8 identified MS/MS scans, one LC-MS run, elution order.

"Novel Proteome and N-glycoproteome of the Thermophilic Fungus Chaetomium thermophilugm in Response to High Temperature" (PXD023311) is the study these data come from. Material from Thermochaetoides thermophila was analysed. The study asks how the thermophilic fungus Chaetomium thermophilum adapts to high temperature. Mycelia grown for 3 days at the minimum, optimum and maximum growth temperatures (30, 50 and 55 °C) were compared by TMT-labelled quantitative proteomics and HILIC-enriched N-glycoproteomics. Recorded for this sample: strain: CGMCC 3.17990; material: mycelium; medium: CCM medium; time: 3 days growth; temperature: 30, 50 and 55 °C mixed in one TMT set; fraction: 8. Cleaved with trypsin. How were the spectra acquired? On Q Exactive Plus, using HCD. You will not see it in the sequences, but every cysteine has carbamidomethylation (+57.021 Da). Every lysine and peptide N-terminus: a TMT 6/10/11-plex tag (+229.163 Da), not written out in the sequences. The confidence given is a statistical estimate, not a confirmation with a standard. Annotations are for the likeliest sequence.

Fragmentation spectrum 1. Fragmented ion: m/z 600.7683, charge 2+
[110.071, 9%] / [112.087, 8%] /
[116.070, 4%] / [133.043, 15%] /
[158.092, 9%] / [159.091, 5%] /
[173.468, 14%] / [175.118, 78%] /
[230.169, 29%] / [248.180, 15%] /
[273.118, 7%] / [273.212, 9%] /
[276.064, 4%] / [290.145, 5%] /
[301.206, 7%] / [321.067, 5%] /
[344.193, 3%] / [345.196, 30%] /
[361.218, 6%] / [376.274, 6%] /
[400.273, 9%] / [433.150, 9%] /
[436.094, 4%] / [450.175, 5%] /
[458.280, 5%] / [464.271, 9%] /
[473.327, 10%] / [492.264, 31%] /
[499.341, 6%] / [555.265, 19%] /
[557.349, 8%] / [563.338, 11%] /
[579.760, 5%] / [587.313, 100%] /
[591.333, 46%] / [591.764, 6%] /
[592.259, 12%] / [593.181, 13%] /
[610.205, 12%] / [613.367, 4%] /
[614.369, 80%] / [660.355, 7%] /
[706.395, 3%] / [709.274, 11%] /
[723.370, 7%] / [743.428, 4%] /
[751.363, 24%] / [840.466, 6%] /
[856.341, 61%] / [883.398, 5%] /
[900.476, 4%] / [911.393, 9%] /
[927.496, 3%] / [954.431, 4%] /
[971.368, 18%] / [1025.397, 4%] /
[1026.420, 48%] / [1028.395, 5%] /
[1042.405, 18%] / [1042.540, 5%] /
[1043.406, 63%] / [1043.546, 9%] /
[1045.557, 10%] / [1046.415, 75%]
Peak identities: y1 (175.118) | y2 (290.145) | y3 (450.175) | y4 (610.205) | y5 (709.274) | y6 (856.341) | b1 (345.196) | b2 (492.264) | b3 (591.333) | b4 (751.363) | b5 (911.393) | b6 (1026.420) | y1-NH3 (158.092) | y2-NH3 (273.118) | y3-NH3 (433.150) | y4-NH3 (593.181) | a2 (464.271) | a3 (563.338) | a4 (723.370) | a5 (883.398) | precursor-H2O 2+ (591.764) | precursor-NH3 2+ (592.259) | int CD (276.064) | int CC (321.067) | int CCD (436.094) | imm(R-NH3) (112.087) | imm(C(cam)) (133.043) | whole tag (230.169)
Plausible peptides:
#1 DFVCCDR (99%)
PTMs: only the fixed ones
Probable second peptide in the scan: AVVDPESVR (2+), giving y3 (361.218) | b2 (400.273) | b3 (499.341) | y5 (587.313) | b4 (614.369) | b6 (840.466) | y8 (900.476) | b7 (927.496)

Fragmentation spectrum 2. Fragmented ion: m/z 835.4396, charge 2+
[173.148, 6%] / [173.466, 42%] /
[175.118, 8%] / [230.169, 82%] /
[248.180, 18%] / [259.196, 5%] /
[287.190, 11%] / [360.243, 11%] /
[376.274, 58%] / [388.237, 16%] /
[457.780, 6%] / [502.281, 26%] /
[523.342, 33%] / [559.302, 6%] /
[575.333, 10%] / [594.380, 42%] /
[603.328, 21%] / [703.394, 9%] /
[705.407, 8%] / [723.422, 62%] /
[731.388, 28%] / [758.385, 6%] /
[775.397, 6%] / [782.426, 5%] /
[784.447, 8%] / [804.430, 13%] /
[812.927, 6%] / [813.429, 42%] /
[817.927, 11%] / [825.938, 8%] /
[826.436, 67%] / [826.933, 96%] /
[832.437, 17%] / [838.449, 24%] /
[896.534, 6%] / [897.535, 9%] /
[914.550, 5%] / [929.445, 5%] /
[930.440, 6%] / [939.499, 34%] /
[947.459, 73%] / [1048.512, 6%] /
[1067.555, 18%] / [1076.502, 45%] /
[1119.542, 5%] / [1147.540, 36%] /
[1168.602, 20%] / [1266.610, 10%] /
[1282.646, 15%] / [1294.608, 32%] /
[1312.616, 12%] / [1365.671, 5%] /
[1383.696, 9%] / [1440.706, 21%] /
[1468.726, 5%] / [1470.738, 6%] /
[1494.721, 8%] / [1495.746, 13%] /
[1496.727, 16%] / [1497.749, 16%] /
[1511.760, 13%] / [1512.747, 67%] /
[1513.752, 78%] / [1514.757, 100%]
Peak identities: y1 (376.274) | y2 (523.342) | y3 (594.380) | y4 (723.422) | y5 (838.449) | y6 (939.499) | y7 (1067.555) | y8 (1168.602) | y9 (1282.646) | y10 (1383.696) | b1 (287.190) | b2 (388.237) | b3 (502.281) | b4 (603.328) | b5 (731.388) | b6 (832.437) | b7 (947.459) | b8 (1076.502) | b9 (1147.540) | b10 (1294.608) | y4-H2O (705.407) | y10-H2O (1365.671) | b7-H2O (929.445) | b7-NH3 (930.440) | a1 (259.196) | a2 (360.243) | a4 (575.333) | a5 (703.394) | a8 (1048.512) | a9 (1119.542) | a10 (1266.610) | precursor-H2O 2+ (826.436) | precursor-NH3 2+ (826.933) | whole tag (230.169)
Plausible peptides:
#1 GTNTQTDEAFK (99%)
PTMs: only the fixed ones

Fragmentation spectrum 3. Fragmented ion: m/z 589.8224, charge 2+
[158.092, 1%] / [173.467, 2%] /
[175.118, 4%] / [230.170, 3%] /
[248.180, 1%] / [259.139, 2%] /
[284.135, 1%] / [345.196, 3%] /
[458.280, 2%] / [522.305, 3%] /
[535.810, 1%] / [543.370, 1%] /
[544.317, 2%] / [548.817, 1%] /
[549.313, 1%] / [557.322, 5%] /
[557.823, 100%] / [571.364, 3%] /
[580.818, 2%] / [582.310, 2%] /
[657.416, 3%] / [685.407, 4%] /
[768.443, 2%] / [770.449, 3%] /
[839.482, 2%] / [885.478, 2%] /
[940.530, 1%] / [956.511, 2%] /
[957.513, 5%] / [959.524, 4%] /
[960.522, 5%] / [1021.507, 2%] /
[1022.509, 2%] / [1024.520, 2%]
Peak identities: y1 (175.118) | b1 (345.196) | b2 (458.280) | b3 (571.364) | b4 (685.407) | y1-NH3 (158.092) | y2-NH3 (259.139) | y7-CH4SO (770.449) | b5-CH4SO (768.443) | b6-CH4SO (839.482) | b7-CH4SO (940.530) | a3 (543.370) | a4 (657.416) | precursor-CH4SO 2+ (557.823) | precursor-H2O 2+ (580.818) | whole tag (230.170)
Plausible peptides:
#1 DLINM[Oxidation]ATR (90%)
PTMs: oxidation on M5

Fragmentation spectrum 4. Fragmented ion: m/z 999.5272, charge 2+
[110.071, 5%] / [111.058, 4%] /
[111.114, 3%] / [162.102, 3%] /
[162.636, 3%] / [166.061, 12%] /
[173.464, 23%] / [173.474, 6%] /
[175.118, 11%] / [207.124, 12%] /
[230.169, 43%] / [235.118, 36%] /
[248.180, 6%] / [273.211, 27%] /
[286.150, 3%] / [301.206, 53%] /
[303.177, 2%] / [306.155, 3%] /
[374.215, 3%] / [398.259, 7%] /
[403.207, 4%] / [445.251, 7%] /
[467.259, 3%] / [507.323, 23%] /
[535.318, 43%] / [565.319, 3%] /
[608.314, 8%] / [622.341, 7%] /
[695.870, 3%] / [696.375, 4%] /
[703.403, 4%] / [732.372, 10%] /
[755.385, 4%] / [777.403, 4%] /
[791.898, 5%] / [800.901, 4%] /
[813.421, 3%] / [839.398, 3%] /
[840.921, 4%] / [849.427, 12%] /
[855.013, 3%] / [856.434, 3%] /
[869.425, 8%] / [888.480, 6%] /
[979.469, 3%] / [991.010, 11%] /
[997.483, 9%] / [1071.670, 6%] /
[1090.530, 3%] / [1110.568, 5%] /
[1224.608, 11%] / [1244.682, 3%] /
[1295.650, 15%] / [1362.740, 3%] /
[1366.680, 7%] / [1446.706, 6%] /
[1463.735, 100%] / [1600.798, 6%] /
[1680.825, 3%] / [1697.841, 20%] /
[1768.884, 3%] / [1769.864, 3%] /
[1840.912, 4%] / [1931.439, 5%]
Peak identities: y1 (175.118) | y2 (303.177) | y3 (374.215) | y4 (445.251) | y5 (608.314) | y6 (755.385) | y7 (869.425) | y8 (997.483) | y9 (1110.568) | y10 (1224.608) | y11 (1295.650) | y12 (1366.680) | y13 (1463.735) | y13 2+ (732.372) | y14 (1600.798) | y14 2+ (800.901) | y15 (1697.841) | y15 2+ (849.427) | b1 (301.206) | b2 (398.259) | b3 (535.318) | b5 (703.403) | b7 (888.480) | b9 2+ (565.319) | b10 2+ (622.341) | b11 2+ (695.870) | b12 2+ (777.403) | y2-NH3 (286.150) | y13-NH3 (1446.706) | y15-NH3 (1680.825) | y15-NH3 2+ (840.921) | a1 (273.211) | a3 (507.323) | precursor-NH3 2+ (991.010) | int PH-CO (207.124) | int PH (235.118) | int HPA (306.155) | int PHPA (403.207) | int PAANL (467.259) | imm(H) (110.071) | whole tag (230.169) | b11 2+ isotope (696.375)
Plausible peptides:
#1 APHPAANLQNFYAAQR (99%)
PTMs: only the fixed ones

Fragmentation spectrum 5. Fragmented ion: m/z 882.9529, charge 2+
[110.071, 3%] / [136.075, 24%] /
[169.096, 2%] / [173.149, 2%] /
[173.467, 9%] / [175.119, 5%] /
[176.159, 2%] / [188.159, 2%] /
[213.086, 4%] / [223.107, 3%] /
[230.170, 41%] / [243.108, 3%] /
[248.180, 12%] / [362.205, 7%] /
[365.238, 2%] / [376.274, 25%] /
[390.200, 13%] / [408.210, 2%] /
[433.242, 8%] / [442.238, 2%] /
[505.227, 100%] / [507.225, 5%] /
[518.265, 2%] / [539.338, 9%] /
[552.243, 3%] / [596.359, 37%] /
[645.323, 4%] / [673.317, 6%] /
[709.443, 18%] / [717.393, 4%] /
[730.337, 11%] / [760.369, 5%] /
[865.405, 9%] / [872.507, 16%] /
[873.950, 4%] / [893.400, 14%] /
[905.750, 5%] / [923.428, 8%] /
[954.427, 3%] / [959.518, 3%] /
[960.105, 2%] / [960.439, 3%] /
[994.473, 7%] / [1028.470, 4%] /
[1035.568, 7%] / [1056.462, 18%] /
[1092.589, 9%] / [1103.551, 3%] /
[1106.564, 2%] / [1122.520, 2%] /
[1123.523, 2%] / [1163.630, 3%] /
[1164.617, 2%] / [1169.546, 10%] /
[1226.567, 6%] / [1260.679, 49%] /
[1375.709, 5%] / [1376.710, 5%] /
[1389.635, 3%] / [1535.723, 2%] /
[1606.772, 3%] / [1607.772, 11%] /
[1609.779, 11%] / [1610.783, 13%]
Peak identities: y1 (376.274) | y2 (539.338) | y3 (596.359) | y4 (709.443) | y5 (872.507) | y6 (1035.568) | y7 (1092.589) | y8 (1163.630) | y9 (1260.679) | y10 (1375.709) | b1 (390.200) | b2 (505.227) | b4 (673.317) | b5 (730.337) | b6 (893.400) | b7 (1056.462) | b8 (1169.546) | b9 (1226.567) | b10 (1389.635) | a1 (362.205) | a4 (645.323) | a6 (865.405) | a7 (1028.470) | precursor-H2O 2+ (873.950) | int PA (169.096) | int DP (213.086) | int PAGYY (552.243) | imm(Y) (136.075) | whole tag (230.170) | y10 isotope (1376.710)
Plausible peptides:
#1 CDPAGYYIGYK (99%)
PTMs: only the fixed ones

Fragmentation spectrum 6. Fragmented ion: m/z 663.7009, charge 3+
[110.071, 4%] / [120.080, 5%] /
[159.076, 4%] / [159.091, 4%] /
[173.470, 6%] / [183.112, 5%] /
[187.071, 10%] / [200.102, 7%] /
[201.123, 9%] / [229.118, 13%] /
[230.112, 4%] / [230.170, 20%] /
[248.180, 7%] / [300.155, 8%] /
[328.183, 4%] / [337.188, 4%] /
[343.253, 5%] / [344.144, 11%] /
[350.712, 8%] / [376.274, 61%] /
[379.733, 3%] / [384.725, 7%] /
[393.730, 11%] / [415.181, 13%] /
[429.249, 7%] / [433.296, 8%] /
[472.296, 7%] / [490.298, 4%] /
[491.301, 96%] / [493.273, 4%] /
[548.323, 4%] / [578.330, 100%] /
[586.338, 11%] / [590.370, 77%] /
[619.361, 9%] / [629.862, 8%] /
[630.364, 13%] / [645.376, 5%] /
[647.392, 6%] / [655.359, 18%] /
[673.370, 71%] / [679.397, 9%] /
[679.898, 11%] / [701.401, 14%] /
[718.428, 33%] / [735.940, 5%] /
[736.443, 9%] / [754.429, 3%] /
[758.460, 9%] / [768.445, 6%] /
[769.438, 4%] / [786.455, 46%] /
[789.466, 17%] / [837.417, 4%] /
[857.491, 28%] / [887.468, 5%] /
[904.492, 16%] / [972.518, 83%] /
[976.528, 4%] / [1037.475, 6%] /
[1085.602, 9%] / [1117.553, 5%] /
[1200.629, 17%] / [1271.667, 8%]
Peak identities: y1 (376.274) | y2 (491.301) | y3 (590.370) | y4 (718.428) | y5 (789.466) | y6 (904.492) | b1 (343.253) | b2 (472.296) | b3 (586.338) | b4 (673.370) | b5 (786.455) | b6 (857.491) | b7 (972.518) | b8 (1085.602) | b9 (1200.629) | b10 (1271.667) | y4-NH3 (701.401) | y4-H2O 2+ (350.712) | y6-NH3 (887.468) | b4-H2O (655.359) | b5-H2O (768.445) | a4 (645.376) | a5 (758.460) | int AD-CO (159.076) | int SI-H2O (183.112) | int AD (187.071) | int AQ (200.102) | int SI (201.123) | int DL (229.118) | int IAD (300.155) | int DLD (344.144) | int ADLD (415.181) | whole tag (230.170)
Plausible peptides:
#1 IENSIADLDAQVDK (99%)
PTMs: only the fixed ones

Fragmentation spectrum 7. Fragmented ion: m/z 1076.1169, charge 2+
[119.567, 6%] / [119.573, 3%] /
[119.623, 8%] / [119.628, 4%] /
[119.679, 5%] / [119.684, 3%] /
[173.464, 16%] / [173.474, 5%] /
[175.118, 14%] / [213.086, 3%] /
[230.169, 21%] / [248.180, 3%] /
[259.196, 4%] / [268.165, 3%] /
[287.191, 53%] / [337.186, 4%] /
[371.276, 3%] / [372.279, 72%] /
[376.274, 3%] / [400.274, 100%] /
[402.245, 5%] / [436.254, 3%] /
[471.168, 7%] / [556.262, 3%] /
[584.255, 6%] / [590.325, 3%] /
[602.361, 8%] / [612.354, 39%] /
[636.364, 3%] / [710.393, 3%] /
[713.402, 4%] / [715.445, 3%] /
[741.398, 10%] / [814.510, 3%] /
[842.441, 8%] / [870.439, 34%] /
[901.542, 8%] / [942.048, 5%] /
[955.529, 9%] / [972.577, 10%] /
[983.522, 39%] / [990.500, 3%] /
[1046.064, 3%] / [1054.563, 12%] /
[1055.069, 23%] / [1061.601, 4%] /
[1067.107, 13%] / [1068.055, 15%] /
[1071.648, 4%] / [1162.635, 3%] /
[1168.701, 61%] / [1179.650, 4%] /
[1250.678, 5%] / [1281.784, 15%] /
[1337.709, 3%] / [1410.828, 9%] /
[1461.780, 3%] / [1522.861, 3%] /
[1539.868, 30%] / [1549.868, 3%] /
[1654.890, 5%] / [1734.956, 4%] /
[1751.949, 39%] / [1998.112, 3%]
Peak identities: y1 (175.118) | y4 (402.245) | y6 (602.361) | y7 (715.445) | y8 (814.510) | y9 (901.542) | y10 (972.577) | y11 (1071.648) | y12 (1168.701) | y13 (1281.784) | y14 (1410.828) | y15 (1539.868) | y16 (1654.890) | y17 (1751.949) | b1 (287.191) | b2 (400.274) | b4 (612.354) | b5 (741.398) | b6 (870.439) | b7 (983.522) | b9 (1179.650) | b10 (1250.678) | b11 (1337.709) | b13 (1549.868) | a1 (259.196) | a2 (372.279) | a5 (713.402) | a6 (842.441) | a7 (955.529) | precursor-H2O 2+ (1067.107) | int PD (213.086) | int PVA (268.165) | int PDEE (471.168) | int PDEEL (584.255) | whole tag (230.169)
Plausible peptides:
#1 GIPDEELPVASVLSIAGVR (99%)
PTMs: only the fixed ones

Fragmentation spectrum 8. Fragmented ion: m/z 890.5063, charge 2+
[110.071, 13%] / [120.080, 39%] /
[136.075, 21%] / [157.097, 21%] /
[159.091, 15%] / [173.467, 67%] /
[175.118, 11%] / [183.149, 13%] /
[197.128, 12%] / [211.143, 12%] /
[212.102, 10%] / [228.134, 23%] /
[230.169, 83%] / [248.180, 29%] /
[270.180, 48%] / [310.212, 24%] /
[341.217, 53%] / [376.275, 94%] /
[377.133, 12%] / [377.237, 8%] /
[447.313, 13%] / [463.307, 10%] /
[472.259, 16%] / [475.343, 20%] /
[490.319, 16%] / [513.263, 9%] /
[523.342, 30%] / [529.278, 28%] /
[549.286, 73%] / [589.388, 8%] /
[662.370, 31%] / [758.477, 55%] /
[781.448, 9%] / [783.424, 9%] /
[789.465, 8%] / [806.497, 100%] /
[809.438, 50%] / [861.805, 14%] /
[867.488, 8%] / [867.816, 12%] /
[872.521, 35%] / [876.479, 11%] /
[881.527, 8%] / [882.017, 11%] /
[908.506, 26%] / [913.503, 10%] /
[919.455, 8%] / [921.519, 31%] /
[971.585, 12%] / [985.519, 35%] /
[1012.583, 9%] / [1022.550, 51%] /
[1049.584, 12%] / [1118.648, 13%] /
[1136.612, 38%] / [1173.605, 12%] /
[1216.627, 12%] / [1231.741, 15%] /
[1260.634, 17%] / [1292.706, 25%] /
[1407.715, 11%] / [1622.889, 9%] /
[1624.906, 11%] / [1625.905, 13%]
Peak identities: y1 (376.275) | y2 (475.343) | y4 (758.477) | y5 (872.521) | y6 (971.585) | y7 (1118.648) | y8 (1231.741) | b1 (377.237) | b3 (549.286) | b4 (662.370) | b5 (809.438) | b6 (908.506) | b7 (1022.550) | a5 (781.448) | imm(F) (120.080) | imm(W) (159.091) | whole tag (230.169)
Plausible peptides:
#1 FGDIFVNPWVK (90%)
PTMs: only the fixed ones